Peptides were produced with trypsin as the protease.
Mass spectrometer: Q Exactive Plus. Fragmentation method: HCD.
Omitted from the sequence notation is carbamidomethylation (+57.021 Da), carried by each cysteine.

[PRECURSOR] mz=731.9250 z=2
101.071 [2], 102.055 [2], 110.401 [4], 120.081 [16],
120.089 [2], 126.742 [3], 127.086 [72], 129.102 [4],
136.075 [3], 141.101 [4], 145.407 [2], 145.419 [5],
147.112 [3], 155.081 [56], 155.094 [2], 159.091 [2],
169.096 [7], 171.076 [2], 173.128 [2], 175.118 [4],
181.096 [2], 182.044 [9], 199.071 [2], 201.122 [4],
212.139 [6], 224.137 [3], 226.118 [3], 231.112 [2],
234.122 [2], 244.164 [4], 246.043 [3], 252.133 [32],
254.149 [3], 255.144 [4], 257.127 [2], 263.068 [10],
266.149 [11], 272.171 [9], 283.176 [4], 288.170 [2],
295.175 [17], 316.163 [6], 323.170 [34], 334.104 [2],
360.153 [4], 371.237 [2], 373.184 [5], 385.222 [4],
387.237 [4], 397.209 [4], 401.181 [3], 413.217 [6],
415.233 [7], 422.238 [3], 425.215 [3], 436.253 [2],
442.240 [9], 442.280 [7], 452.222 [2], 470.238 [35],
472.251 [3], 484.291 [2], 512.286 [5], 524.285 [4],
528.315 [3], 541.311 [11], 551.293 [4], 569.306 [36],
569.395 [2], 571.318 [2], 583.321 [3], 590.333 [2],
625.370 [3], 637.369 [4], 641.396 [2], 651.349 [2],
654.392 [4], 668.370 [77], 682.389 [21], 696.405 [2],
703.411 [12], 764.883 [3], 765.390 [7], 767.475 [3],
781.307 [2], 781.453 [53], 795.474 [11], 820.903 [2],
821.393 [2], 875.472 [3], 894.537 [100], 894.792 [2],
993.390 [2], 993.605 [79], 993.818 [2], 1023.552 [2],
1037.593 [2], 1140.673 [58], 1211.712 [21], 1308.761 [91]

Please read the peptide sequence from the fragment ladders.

Neutral precursor mass: 1461.835 Da, from m/z 731.9250 at charge 2+.

y series, read from the C-terminus, starting from water plus a proton (19.018):
y1 175.118: +156.100 = R
y2 272.171: +97.053 = P
y3 371.237: +99.066 = V
y4 442.280: +71.043 = A
y5 571.318: +129.038 = E
y6 668.370: +97.052 = P
y7 781.453: +113.083 = L/I
y8 894.537: +113.084 = L/I
y9 993.605: +99.068 = V
y10 1140.673: +147.068 = F
y11 1211.712: +71.039 = A
y12 1308.761: +97.049 = P
From: last y ion; to: whole peptide (MH+); difference: 154.08 = a gap that could be G + P

The b ladder begins at 1.007 (a proton) and is read from the N-terminus:
b2 155.081: +154.074 = a gap that could be G + P
b3 252.133: +97.052 = P
b4 323.170: +71.037 = A
b5 470.238: +147.068 = F
b6 569.306: +99.068 = V
b7 682.389: +113.083 = L/I
b8 795.474: +113.085 = L/I

Together the steps give [154.074 Da]PAFVLLPEAVPR, with each open stretch written as its mass. Mass does not tell L from I, so L stands for either.

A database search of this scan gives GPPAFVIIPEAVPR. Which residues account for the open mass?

- GP: calculated 154.074, observed 154.074
The whole peptide comes to 1461.834 Da, against 1461.835 measured.

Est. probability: 0.99
Assignments: 894.54 [y8] | 1308.76 [y12] | 993.61 [y9] | 668.37 [y6] | 127.09 [a2] | 1140.67 [y10] | 155.08 [b2] | 781.45 [y7] | 569.31 [b6] | 470.24 [b5] | 323.17 [b4] | 252.13 [b3] | 682.39 [b7] | 1211.71 [y11] | 295.18 [a4] | 120.08 [immonium F] | 703.41 [y13(2+)] | 266.15 [PPA internal] | 541.31 [a6] | 795.47 [b8] | 442.24 [a5] | 272.17 [y2] | 415.23 [PAFV internal] | 169.10 [PA internal] | 442.28 [y4] | 413.22 [PPAF internal] | 316.16 [PAF internal] | 512.29 [PPAFV internal] | 654.39 [a7] | 141.10 [PA-CO internal] | 551.29 [b6-H2O] | 255.14 [y2-NH3] | 175.12 [y1] | 397.21 [PEAV internal] | 224.14 [a3] | 767.48 [a8] | 528.32 [PAFVI internal] | 625.37 [PPAFVI internal] | 571.32 [y5] | 371.24 [y3] | 234.12 [b3-H2O] | 102.06 [immonium E] | 641.40 [PAFVII internal] | 651.35 [y6-NH3]